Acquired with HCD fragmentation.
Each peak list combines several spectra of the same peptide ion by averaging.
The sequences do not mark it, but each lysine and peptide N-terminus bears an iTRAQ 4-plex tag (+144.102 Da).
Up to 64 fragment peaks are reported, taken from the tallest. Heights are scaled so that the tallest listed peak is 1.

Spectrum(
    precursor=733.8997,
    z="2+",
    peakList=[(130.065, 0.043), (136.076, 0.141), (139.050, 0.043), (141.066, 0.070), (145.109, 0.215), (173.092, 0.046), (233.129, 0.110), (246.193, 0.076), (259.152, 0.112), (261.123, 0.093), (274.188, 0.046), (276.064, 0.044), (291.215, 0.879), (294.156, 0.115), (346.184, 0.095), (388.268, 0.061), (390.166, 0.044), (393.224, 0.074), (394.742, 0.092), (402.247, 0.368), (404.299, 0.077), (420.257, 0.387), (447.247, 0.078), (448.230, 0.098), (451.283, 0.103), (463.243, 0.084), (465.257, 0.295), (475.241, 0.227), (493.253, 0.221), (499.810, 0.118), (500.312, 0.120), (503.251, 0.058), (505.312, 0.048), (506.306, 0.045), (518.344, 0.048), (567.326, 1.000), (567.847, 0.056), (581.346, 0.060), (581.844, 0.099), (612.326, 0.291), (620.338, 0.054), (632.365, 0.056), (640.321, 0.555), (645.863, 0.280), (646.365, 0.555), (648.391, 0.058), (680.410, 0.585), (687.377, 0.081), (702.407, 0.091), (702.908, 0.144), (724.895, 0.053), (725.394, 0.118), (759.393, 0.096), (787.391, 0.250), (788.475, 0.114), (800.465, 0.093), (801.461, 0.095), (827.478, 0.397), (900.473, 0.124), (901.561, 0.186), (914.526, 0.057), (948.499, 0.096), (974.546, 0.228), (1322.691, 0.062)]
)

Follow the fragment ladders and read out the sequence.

The precursor is at m/z 733.8997, its charge is 2+, and its neutral mass is 1465.785 Da.

y ions: C-terminus first, starting mass water plus a proton (19.018):
y1 291.215: +272.197 = K(+144.10)
y2 420.257: +129.042 = E
y3 567.326: +147.069 = F
y4 680.410: +113.084 = L/I
y5 827.478: +147.068 = F
y6 974.546: +147.068 = F
Remaining mass between the last y ion and MH+: 492.25 = unidentified residues

b-ion ladder, read starting at the N-terminus, from a single proton (1.007):
b1 259.152: +258.145 = N with the terminal +144.10
b2 346.184: +87.032 = S
b3 493.253: +147.069 = F
b4 640.321: +147.068 = F
b5 787.391: +147.070 = F
b6 900.473: +113.082 = L/I
The last b ion falls 548.31 short of MH+ minus water, which corresponds to unidentified residues

The peptide in the match is NSFFFLFEK, at 1465.785 Da by calculation. Telling L from I takes more than these masses.

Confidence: very strong
Explained peaks: 145.109 = whole tag, 259.152 = b_1, 274.188 = y_1-17, 291.215 = y_1, 346.184 = b_2, 402.247 = y_2-18, 420.257 = y_2, 465.257 = a_3, 475.241 = b_3-18, 493.253 = b_3, 567.326 = y_3, 612.326 = a_4, 640.321 = b_4, 680.410 = y_4, 724.895 = parent-18^2, 725.394 = parent-17^2, 759.393 = a_5, 787.391 = b_5, 827.478 = y_5, 900.473 = b_6, 974.546 = y_6